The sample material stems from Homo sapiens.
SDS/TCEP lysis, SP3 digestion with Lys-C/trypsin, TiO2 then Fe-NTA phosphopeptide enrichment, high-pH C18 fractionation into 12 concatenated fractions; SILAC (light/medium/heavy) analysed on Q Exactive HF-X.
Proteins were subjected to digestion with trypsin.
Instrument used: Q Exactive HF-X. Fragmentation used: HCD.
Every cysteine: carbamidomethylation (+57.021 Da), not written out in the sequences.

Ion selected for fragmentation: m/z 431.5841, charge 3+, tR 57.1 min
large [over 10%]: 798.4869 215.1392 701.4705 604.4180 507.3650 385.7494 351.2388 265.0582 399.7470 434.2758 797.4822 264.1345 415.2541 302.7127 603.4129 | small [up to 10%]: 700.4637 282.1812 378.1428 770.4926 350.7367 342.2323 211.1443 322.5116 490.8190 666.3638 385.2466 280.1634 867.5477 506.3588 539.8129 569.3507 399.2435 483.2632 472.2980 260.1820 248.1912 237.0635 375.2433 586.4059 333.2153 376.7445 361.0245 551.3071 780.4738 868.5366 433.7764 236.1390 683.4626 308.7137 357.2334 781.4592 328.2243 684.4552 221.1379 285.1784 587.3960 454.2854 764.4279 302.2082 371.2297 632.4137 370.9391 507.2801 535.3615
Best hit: TLIPS(ph)PPPR(+6)PK(+4) (prob. 99%)
Elemental formula: C50[13C]6H92[2H]4N15O17P
Explained intensity: 57%
Cleavages seen: 6 of 10
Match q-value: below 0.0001
From protein: ADP-ribosylation factor-binding protein GGA3 (GGA3, Q9NZ52)
Residues: 155-165
Taxon: Homo sapiens
Observed mass: 1291.730 Da
Peak annotations: 211.14 int(IP); 215.14 b2; 237.06 int(PS(ph)-CO); 248.19 y2; 260.18 int(PR(+6)); 265.06 int(PS(ph)); 302.71 y5^2+; 322.51 y8^3+; 328.22 b3; 351.24 y6^2+; 357.23 int(PPR(+6)); 378.14 int(IPS(ph)); 385.75 y7-H3PO4^2+; 434.28 y8-H3PO4^2+; 454.29 int(PPPR(+6)); 483.26 y8^2+; 490.82 y9-H3PO4^2+; 507.37 y4; 587.40 y5-NH3; 604.42 y5; 701.47 y6; 770.49 y7-H3PO4; 867.55 y8-H3PO4